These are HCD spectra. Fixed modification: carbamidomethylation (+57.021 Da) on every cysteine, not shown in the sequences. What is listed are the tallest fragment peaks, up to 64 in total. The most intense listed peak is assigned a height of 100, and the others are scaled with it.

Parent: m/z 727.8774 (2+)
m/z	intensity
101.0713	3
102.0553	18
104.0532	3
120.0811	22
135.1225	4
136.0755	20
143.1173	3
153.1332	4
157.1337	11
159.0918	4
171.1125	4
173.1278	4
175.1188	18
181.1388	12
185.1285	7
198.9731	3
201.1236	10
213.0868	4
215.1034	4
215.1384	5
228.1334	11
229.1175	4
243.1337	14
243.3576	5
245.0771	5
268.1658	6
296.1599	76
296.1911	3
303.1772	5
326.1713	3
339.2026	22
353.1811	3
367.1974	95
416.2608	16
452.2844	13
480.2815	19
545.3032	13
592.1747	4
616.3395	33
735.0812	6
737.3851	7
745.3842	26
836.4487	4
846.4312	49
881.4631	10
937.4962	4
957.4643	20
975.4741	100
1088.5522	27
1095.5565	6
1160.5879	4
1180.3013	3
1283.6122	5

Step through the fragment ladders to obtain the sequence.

The precursor, m/z 727.8774 with charge state 2+, has neutral mass 1453.740 Da.

y ladder (C-terminus first), start = water + proton (19.018):
y1 175.1188: +156.1010 = R
y2 303.1772: +128.0584 = Q
y3 416.2608: +113.0836 = L/I
y4 545.3032: +129.0424 = E
y5 616.3395: +71.0363 = A
y6 745.3842: +129.0447 = E
y7 846.4312: +101.0470 = T
y8 975.4741: +129.0429 = E
y9 1088.5522: +113.0781 = L/I
From: last y ion; to: whole peptide (MH+); difference: 366.20 = a gap (residues unknown)

b ions: N-terminus first, starting mass one proton (1.007):
b? 296.1599: +295.1526 = a gap (residues unknown)
b? 367.1974: +71.0375 = A
b? 480.2815: +113.0841 = L/I

The steps fix {295.1526}ALETEAELQR, where a mass stands for residues that they leave open. L is written for L/I.

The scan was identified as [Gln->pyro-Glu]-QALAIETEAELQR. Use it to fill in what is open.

[Gln->pyro-Glu]-QAL accounts for the 295.1526 gap (calc. 295.153).
The whole peptide comes to 1453.741 Da, against 1453.740 measured.

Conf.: almost certain, 99%
Peak annotations: 975.47: y8, 367.20: b4, 296.16: b3, 846.43: y7, 616.34: y5, 1088.55: y9, 745.38: y6, 339.20: a4, 957.46: y8-H2O, 480.28: b5, 175.12: y1, 102.06: immonium E, 416.26: y3, 243.13: int IE, 545.30: y4, 452.28: a5, 157.13: int AL-CO, 185.13: int AL, 268.17: a3, 303.18: y2, 215.14: int IE-CO, 101.07: immonium Q